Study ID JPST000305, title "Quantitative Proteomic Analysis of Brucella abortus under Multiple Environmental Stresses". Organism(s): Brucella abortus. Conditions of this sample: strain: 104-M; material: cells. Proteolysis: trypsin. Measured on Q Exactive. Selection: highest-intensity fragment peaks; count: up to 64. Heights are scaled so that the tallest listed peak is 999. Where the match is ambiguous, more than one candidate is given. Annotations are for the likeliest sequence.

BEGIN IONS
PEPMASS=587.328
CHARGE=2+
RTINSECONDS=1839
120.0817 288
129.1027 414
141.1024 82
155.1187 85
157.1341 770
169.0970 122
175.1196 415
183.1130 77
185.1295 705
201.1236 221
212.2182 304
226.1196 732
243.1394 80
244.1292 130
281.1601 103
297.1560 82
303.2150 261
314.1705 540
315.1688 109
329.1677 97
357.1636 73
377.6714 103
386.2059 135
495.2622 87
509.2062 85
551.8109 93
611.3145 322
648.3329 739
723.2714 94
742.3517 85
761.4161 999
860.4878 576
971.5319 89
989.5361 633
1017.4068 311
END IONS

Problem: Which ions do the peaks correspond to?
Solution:
ion	m/z
y1	175.1196
y2	303.2150
y5	648.3329
y6	761.4161
y7	860.4878
y8	989.5361
y9²⁺	551.8109
b2	185.1295
b3	314.1705
a2	157.1341
internal LS-H2O	183.1130
internal LS	201.1236

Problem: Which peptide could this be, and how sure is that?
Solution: ALEVLSEEKR, 99%

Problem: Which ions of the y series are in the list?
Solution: y1, y2, y5, y6, y7, y8 and y9.

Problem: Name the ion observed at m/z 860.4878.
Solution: At m/z 860.4878 the ion is y7, which denotes the last 7 residues (VLSEEKR), charge 1+.

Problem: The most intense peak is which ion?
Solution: m/z 761.4161 is due to y6, that is, the last 6 residues (LSEEKR), charge 1+.